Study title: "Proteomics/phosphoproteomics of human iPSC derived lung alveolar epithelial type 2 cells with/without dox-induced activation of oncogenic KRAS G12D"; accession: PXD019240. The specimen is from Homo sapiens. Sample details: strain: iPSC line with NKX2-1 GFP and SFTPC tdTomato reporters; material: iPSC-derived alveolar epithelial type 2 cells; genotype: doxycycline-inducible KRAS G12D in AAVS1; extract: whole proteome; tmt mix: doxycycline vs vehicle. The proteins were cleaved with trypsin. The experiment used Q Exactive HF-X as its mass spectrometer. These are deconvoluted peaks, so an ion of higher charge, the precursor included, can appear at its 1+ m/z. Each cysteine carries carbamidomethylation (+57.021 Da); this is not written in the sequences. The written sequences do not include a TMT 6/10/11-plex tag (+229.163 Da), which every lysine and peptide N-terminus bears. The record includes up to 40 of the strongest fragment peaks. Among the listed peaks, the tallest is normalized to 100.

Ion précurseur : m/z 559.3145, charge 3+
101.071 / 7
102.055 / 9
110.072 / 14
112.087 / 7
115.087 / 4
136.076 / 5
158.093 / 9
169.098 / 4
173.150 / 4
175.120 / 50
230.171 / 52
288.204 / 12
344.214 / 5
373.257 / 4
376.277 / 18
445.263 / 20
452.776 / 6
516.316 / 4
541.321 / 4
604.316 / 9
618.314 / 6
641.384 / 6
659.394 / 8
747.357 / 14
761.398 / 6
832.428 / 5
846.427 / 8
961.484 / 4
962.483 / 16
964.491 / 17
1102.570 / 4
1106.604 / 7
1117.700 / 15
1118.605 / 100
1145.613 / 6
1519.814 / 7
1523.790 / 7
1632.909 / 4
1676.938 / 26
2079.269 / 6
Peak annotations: {"230.17": "whole tag", "175.12": "y1", "445.26": "b2", "158.09": "y1-NH3", "102.06": "Imm-E", "659.39": "b4", "112.09": "Imm-R-NH3", "101.07": "Imm-Q", "641.38": "b4-H2O", "344.21": "b1", "541.32": "b3-NH3"}
ID: NTLTQTTENLRR (prob. 90%)
Theoretical neutral mass: 1674.9216 Da; Matched intensity: 34%; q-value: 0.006; Source protein: Desmoplakin (DSP, P15924); Order not fixed by the main ion series: L3-T4, Q5-R11